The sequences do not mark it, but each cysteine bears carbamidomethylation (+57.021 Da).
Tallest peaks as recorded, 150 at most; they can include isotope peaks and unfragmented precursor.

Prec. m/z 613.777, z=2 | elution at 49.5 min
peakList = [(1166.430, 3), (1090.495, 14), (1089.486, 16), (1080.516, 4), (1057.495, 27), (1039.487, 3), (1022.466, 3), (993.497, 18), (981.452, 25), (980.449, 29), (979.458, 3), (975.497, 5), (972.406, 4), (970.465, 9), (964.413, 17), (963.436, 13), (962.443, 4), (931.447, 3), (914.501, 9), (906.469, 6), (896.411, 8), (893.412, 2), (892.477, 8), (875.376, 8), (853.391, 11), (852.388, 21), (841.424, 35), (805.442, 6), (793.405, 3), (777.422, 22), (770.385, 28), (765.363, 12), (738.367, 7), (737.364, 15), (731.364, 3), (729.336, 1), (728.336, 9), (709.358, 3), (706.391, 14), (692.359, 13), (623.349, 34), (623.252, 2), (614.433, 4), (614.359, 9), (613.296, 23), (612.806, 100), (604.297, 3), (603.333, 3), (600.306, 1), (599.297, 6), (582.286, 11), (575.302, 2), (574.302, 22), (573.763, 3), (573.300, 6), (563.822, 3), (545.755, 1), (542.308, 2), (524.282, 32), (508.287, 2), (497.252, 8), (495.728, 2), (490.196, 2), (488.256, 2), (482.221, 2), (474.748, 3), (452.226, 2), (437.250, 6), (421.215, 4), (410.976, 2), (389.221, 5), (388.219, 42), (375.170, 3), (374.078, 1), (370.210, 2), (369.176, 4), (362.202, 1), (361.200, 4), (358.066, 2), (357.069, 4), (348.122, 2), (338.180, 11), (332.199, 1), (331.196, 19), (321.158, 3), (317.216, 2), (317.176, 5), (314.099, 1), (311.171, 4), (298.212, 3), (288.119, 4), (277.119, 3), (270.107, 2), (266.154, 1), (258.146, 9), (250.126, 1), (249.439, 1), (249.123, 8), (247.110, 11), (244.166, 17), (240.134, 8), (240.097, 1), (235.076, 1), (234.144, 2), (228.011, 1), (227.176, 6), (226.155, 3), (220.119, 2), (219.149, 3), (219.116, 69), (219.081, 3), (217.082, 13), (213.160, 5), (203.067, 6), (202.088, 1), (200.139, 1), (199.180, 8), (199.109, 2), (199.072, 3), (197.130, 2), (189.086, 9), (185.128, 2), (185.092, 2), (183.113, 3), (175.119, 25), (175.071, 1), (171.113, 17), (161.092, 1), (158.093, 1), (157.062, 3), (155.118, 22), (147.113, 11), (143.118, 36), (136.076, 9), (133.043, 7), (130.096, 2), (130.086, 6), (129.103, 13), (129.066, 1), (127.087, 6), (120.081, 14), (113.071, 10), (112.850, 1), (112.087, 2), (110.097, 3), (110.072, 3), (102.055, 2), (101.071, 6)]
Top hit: M[Oxidation]VQDYWGPSK - 0.95
Elemental formula: C55H79N13O17S
Theoretical neutral mass: 1225.5438 Da
Matched intensity: 27%
Cleavages seen: 8 of 9
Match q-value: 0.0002
Source protein: Dynein heavy chain at 62B (Dhc62B, Q7KVA7)
Location: 2667-2676
Organism: Drosophila melanogaster
Observed mass: 1225.539 Da
Peak assignments:
y1	147.113
y2	234.144
y3	331.196
y4	388.219
y5	574.302
y6	737.364
y7	852.388
y8	980.449
b2	247.110
b3	375.170
b4	490.196
y1-H2O	129.103
y1-NH3	130.086
y4-H2O	370.210
y8-H2O	962.443
b2-CH4SO	183.113
b3-CH4SO	311.171
a2	219.116
Imm-Q	101.071
Imm-Y	136.076
a2 isotope	220.119
y3 isotope	332.199
y4 isotope	389.221
y5 isotope	575.302
y6 isotope	738.367
y7 isotope	853.391
y8 isotope	981.452
Probable second peptide in the scan: GLSEAM[Oxidation]VSVYR/2 at m/z 614.30, with b2 171.113, y1 175.119, b3 258.146, y2 338.180, y3 437.250, y4 524.282, y5 623.349, y6 770.385, y7 841.424, y8 970.465, y9 1057.495

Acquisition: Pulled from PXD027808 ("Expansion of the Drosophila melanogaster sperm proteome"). The material is from Drosophila melanogaster. Protein digestion was performed with trypsin. The measurements were made on Q Exactive.